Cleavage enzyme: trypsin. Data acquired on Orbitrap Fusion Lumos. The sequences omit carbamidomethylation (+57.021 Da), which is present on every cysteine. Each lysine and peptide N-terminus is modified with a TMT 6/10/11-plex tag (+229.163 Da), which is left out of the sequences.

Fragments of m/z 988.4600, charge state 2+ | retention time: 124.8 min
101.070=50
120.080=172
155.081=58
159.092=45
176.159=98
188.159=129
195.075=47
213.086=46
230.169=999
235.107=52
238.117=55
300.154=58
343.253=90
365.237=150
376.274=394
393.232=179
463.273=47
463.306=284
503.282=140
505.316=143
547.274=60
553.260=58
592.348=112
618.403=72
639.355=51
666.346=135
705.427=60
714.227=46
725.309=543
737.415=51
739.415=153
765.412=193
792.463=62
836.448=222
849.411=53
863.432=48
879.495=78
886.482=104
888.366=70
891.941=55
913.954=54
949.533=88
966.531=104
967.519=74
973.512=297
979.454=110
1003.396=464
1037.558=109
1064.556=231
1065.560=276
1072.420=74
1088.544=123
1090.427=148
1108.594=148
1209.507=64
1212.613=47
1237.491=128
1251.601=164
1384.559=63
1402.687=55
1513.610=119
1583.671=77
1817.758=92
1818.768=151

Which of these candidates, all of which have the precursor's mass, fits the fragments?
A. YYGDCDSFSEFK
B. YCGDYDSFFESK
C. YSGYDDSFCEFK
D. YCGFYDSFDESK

Answer: B

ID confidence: firm
Fragment matches: 120.080 imm(F); 230.169 intact tag; 235.107 internal-SF; 365.237 a1; 376.274 y1; 393.232 b1; 463.306 y2; 553.260 b2; 592.348 y3; 725.309 b4; 739.415 y4; 886.482 y5; 888.366 b5; 973.512 y6; 979.454 precursor-H2O^2+; 1003.396 b6; 1072.420 b7-H2O; 1088.544 y7; 1090.427 b7; 1209.507 a8; 1237.491 b8; 1251.601 y8; 1384.559 b9; 1513.610 b10; 1583.671 y11